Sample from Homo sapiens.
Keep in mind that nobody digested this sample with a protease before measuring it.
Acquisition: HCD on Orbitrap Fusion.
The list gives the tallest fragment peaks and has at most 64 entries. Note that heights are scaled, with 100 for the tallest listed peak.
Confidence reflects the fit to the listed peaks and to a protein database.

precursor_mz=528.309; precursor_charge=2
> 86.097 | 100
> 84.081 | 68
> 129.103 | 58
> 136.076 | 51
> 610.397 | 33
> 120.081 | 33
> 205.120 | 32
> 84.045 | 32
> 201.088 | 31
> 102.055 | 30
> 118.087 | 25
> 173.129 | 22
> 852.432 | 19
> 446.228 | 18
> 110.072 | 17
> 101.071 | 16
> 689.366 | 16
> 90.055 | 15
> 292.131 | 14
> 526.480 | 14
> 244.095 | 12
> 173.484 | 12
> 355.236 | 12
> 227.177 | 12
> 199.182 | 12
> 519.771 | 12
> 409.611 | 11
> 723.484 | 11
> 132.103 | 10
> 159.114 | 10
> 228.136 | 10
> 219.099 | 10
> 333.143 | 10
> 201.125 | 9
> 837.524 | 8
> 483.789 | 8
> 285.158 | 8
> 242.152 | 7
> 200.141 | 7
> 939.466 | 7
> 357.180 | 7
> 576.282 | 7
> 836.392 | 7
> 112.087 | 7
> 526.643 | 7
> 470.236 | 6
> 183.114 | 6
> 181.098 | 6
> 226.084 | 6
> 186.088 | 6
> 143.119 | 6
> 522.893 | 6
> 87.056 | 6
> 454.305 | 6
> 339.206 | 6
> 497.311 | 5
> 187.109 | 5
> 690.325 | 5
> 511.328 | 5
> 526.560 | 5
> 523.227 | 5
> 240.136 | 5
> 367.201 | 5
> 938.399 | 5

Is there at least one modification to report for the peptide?
None.

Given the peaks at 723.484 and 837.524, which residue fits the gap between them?
The peaks are 114.040 apart, matching asparagine (N) with residue mass 114.043.

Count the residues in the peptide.
It has 10 residues.

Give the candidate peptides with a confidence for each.
* ILQVGVINEA (prob. 99%)

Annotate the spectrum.
imm. L/I 86.097
b6 610.397
imm. E-H2O 84.045
y2-H2O 201.088
imm. E 102.055
y4 446.228
imm. Q 101.071
y1 90.055
b3 355.236
b2 227.177
a2 199.182
b7 723.484
y2 219.099
y3 333.143
b8 837.524
internal QVG 285.158
internal INE 357.180
imm. N 87.056
b4 454.305
b5 511.328
Probable second peptide in the scan: YQVGQLYSV/2 at m/z 528.77, with y1 118.087, y2 205.120, b2 292.131, b5 576.282, b6 689.366, b7 852.432, b8 939.466